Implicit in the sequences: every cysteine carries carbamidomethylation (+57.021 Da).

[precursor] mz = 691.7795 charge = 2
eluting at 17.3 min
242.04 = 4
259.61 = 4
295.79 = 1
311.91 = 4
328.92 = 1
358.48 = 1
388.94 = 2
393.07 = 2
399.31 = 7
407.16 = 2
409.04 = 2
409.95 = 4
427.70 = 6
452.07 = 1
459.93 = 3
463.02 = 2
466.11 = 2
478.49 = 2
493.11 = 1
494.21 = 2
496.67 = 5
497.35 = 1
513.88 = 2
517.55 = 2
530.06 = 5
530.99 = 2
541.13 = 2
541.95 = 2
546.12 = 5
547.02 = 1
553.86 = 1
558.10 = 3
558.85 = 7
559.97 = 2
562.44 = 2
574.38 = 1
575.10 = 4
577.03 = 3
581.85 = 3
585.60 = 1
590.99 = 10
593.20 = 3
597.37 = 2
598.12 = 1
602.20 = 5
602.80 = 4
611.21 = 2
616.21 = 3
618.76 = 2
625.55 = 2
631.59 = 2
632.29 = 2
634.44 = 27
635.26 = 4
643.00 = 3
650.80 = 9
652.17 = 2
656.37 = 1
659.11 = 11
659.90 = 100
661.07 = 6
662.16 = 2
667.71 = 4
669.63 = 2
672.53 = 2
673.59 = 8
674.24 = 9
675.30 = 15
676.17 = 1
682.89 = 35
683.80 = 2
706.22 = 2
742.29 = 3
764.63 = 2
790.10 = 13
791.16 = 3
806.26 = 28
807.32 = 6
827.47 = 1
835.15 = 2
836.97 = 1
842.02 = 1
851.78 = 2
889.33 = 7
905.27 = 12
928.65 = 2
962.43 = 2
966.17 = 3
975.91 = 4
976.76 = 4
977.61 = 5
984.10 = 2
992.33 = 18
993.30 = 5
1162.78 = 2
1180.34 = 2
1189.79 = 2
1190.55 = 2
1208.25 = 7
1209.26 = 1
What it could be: {"DSGMSVM(ox)EMSHR": "tentative", "DSGMSVMEM(ox)SHR": "doubtful", "DSGM(ox)SVMEMSHR": "doubtful"}
Source protein: Phosphoserine aminotransferase (serC, A0A2T5IN74)
Residues: 31-42
Organism: Trichococcus patagoniensis
Observed mass: 1381.544 Da
Matched peaks, taking the likeliest candidate:
682.89: precursor-H2O(2+)
806.26: y6
634.44: y11(2+)
992.33: y8
905.27: y7
659.11: y5
590.99: y10(2+)
1208.25: b11
807.32: y6 iso1
530.06: y4
993.30: y8 iso1
496.67: y8(2+)
242.04: b3-H2O
311.91: y2
966.17: b9-H2O
577.03: b6
459.93: b5-H2O
706.22: b7-H2O
530.99: y4 iso1
1209.26: b11 iso1

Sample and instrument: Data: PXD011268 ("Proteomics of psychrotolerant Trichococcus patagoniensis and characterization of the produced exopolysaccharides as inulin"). Species: Trichococcus patagoniensis. Recorded for this sample: strain: DSM 18806T; material: cells; treatment: growth at 30 °C; extract: French press lysate, in-gel tryptic digest; fraction: gel slice b. Digestion protease: trypsin. Instrument used: LTQ Orbitrap. Fragmentation used: CID. The fragment scans are low resolution (about ±0.5 m/z).